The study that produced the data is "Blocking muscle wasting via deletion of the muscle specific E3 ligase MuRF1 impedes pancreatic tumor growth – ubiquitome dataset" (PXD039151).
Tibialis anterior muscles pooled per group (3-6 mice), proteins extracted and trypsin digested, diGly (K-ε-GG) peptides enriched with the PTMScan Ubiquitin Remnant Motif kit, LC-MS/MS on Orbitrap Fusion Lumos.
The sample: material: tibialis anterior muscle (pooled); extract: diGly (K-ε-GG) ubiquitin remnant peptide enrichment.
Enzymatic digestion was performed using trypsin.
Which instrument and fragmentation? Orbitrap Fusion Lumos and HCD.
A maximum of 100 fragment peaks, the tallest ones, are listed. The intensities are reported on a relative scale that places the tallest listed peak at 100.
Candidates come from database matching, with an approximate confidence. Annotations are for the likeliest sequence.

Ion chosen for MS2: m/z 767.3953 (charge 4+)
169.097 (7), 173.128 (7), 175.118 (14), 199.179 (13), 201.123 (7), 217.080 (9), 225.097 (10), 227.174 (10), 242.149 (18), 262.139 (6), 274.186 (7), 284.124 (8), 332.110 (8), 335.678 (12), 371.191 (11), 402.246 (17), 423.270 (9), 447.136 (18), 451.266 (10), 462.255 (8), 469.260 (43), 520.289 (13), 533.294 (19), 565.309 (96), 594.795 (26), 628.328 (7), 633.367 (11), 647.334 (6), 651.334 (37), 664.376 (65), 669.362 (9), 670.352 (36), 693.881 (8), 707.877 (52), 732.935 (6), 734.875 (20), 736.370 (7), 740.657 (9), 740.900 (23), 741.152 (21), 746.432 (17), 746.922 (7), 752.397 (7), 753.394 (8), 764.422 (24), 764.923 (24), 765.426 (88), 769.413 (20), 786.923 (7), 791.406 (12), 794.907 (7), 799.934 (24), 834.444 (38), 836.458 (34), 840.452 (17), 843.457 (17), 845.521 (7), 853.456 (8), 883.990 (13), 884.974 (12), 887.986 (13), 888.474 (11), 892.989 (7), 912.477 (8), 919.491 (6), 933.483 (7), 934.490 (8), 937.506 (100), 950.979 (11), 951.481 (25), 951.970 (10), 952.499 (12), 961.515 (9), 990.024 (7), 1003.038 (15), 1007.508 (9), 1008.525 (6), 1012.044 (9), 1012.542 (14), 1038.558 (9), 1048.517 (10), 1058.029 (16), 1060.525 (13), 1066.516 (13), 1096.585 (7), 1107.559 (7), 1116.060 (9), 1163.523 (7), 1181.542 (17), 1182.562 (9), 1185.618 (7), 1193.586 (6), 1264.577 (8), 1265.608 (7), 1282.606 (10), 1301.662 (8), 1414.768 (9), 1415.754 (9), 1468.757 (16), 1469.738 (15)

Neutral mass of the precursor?
The m/z less the proton mass (1.00728), all multiplied by 4, is 3065.552 Da.

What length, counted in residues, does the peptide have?
It contains 27 residues.

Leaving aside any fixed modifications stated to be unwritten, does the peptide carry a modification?
No reportable modification.

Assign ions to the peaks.
m/z 175.12: y1
m/z 274.19: y2
m/z 402.25: y3
m/z 565.31: y4
m/z 664.38: y5
m/z 765.43: y6
m/z 836.46: y7
m/z 951.48: y8
m/z 1066.52: y9
m/z 1181.54: y10
m/z 1282.61: y11
m/z 242.15: b2
m/z 371.19: b3
m/z 1060.53: b9
m/z 594.80: b10 2+
m/z 1301.66: b11
m/z 651.33: b11 2+
m/z 1414.77: b12
m/z 707.88: b12 2+
m/z 764.42: b13 2+
m/z 799.93: b14 2+
m/z 843.46: b15 2+
m/z 892.99: b16 2+
m/z 1116.06: b20 2+
m/z 933.48: y8-H2O
m/z 1048.52: y9-H2O
m/z 1163.52: y10-H2O
m/z 1264.58: y11-H2O
m/z 834.44: b15-H2O 2+
m/z 883.99: b16-H2O 2+
m/z 934.49: b17-H2O 2+
m/z 1107.56: b20-NH3 2+
m/z 1193.59: b22-NH3 2+
m/z 173.13: int. VT-CO
m/z 199.18: int. LI-CO
m/z 201.12: int. VT
m/z 217.08: int. TD
m/z 227.17: int. LI
m/z 332.11: int. TDD
m/z 447.14: int. TDDD
m/z 764.92: b13 2+ iso1

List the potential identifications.
IQEFKGGYHQLIIASVTDDDATVYQVR (99%)